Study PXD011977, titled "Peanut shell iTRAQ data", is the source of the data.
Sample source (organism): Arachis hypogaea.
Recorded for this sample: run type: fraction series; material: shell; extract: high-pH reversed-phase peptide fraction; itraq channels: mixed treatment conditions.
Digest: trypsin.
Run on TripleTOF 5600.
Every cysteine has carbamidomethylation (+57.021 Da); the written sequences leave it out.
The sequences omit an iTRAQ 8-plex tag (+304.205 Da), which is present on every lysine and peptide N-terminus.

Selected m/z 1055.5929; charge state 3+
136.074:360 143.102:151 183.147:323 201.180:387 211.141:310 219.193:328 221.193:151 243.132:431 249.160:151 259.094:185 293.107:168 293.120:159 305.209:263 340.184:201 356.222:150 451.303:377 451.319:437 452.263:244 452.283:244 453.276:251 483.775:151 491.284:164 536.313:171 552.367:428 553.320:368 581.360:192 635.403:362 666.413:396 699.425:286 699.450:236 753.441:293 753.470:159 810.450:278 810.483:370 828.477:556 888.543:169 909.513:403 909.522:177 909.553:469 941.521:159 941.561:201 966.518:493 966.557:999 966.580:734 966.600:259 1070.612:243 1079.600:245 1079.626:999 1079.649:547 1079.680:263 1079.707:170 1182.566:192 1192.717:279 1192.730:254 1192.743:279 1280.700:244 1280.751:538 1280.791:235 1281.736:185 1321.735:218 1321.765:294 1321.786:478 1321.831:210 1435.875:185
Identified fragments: 451.319 y1 +K, 552.367 y2 +T, 699.425 y3 +F, 828.477 y4 +E, 941.561 y5 +I, 1070.612 y6 +E, 1280.751 y8 +PL, 452.283 b1 +F, 553.320 b2 +T, 666.413 b3 +I, 753.441 b4 +S, 810.450 b5 +G, 909.522 b6 +V, 966.557 b7 +G, 1079.649 b8 +I, 1192.730 b9 +L, 1321.765 b10 +E, 340.184 internal PLE, 136.074 Y immonium
Proposed sequence: FTISGVGILEIYEGTPLEIEFTK
Confidence in the match: 99%
Close rivals: nothing close
Elemental formula: C134[13C]14H234N30[15N]2O43
Calculated monoisotopic mass: 3163.7518 Da
Mass error: +1.6 ppm
Organism: Arachis hypogaea
Observed mass: 3163.757 Da